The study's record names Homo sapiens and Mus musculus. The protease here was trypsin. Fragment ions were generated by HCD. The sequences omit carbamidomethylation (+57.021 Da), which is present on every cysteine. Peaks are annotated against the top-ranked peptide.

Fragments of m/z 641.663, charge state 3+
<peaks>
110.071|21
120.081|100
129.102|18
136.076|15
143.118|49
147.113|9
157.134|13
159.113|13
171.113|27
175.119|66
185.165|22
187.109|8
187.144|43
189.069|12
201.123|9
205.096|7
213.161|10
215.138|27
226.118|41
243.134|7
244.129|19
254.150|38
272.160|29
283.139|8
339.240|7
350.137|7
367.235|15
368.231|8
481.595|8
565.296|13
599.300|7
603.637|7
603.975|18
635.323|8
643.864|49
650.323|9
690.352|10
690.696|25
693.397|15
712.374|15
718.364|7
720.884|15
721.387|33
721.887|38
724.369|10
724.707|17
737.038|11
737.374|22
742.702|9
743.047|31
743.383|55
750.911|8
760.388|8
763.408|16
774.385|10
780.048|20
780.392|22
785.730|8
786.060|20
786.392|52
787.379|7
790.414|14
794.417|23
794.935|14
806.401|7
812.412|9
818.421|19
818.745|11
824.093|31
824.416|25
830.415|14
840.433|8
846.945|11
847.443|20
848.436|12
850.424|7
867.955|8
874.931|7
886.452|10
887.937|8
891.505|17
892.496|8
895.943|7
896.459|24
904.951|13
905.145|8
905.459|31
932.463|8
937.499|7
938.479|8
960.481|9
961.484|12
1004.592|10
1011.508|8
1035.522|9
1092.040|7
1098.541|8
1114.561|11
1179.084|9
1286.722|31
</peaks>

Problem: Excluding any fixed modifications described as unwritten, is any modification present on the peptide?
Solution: None.

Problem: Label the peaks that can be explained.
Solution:
- 120.081: Imm-F
- 175.119: y1
- 189.069: b2
- 283.139: internal-PNA
- 350.137: internal-FSD
- 643.864: y11++
- 650.323: y5
- 693.397: y12++
- 750.911: y13++
- 763.408: y6
- 794.417: y14++
- 867.955: y15++
- 874.931: b16++
- 891.505: y7
- 896.459: y16++
- 1004.592: y8
- 1286.722: y11

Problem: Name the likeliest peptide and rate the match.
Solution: {"MGFSDVPNAIKIEFAQR": 0.99}